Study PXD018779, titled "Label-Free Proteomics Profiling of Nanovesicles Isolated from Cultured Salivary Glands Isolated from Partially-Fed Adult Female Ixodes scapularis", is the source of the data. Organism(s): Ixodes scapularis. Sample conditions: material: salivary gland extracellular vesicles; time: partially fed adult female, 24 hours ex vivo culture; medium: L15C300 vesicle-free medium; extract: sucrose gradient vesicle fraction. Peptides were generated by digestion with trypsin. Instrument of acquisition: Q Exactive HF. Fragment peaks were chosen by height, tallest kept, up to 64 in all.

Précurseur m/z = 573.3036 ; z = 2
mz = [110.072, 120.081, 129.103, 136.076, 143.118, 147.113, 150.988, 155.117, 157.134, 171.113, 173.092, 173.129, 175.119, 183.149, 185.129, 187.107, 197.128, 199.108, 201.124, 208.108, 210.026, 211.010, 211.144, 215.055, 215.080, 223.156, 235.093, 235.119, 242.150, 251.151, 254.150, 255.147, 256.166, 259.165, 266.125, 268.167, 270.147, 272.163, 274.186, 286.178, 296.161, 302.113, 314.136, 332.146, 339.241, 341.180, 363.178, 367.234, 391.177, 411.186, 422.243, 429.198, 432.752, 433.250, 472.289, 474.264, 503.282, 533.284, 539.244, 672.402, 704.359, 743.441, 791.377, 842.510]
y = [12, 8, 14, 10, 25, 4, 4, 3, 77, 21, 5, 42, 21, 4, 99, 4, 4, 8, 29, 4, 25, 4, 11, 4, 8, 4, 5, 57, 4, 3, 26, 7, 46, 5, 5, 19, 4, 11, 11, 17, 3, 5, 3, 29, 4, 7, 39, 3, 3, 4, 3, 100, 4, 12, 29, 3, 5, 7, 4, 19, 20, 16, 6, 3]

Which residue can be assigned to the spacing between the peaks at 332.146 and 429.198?
The match is proline (P): gap 97.052, residue mass 97.053.

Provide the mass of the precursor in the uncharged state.
1144.593 Da, the result of (m/z minus 1.00728) times 2.

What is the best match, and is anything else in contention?
ALAVPHQPPTD
Probability: 98%

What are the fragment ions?
110.072 imm. H, 157.134 a2, 185.129 b2, 235.093 y2, 256.166 b3, 268.167 int AVP, 296.161 int PPT, 314.136 y3-H2O, 332.146 y3, 363.178 int PHQ, 411.186 y4-H2O, 429.198 y4, 539.244 y5-H2O, 791.377 y7

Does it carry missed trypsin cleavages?
Zero missed sites.

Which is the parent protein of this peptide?
glutathione transferase (A0A4D5RLG2), residues 220 to 230; the same sequence is also encoded elsewhere (other genes: 2).

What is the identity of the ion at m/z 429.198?
Ion: y4. m/z: 429.198. Corresponds to the last 4 residues (PPTD), charge 1+.

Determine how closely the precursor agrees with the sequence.
The expected m/z is 573.3011, making the error +4.3 ppm.